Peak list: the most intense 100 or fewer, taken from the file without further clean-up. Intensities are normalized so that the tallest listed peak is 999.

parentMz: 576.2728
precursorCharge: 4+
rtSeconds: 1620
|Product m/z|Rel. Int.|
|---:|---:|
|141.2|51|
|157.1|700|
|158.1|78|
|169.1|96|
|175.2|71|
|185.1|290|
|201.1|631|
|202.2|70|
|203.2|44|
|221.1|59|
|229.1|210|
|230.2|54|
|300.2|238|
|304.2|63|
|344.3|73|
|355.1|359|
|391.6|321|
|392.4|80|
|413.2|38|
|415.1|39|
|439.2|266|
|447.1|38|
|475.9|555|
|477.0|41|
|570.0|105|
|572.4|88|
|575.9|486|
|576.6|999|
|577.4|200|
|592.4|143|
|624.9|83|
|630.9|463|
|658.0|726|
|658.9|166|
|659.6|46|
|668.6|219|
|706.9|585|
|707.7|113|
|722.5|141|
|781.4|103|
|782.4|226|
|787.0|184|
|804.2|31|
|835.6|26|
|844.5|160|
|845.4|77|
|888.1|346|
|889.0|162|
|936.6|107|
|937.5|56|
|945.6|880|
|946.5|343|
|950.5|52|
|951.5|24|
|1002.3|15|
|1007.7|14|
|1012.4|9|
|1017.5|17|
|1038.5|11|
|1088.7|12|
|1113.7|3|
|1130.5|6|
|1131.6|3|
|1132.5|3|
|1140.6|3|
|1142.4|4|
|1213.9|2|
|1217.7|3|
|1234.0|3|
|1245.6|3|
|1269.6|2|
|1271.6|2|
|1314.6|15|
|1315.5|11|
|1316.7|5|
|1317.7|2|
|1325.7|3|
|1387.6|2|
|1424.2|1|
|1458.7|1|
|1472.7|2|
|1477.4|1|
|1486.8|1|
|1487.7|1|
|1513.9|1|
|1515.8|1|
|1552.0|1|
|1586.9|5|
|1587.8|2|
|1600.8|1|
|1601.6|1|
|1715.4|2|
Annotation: 175.2 (y1+ +R); 304.2 (y2+ +E); 658.0 (y11++); 439.2 (y11+++); 722.5 (y12++ +E); 787.0 (y13++ +E); 844.5 (y14++ +D); 888.1 (y15++ +S); 592.4 (y15+++); 945.6 (y16++ +D); 630.9 (y16+++); 668.6 (y17+++ +I); 706.9 (y18+++ +D); 185.1 (b2+ +AL); 300.2 (b3+ +D); 413.2 (b4+ +I); 415.1 (y3-H2O+); 936.6 (y16-H2O++); 624.9 (y16-H2O+++); 157.1 (a2+ or y1-H2O+)
Candidate sequences:
- ALDIDSDEEPEAKEQKAEER [99%]
Mods: none | Formula: C94H152N26O41 | Mass error: +0.5 ppm | Share of listed intensity explained: 48% | Protein match: Rho guanine nucleotide exchange factor 26 (Arhgef26, D3YYY8) | Order not fixed by the main ion series: A1-L2, P10-E18

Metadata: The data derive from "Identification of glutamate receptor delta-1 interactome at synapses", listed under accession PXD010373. The sample was obtained from Mus musculus. Recorded for this sample: strain: Swiss; material: brain synaptic membrane fraction; time: postnatal day 15; extract: immunoprecipitation, on-bead tryptic digest. The sample was digested using trypsin. Acquired on Orbitrap Fusion Lumos with HCD. Fragment masses are of low resolution, good to about 0.5 m/z.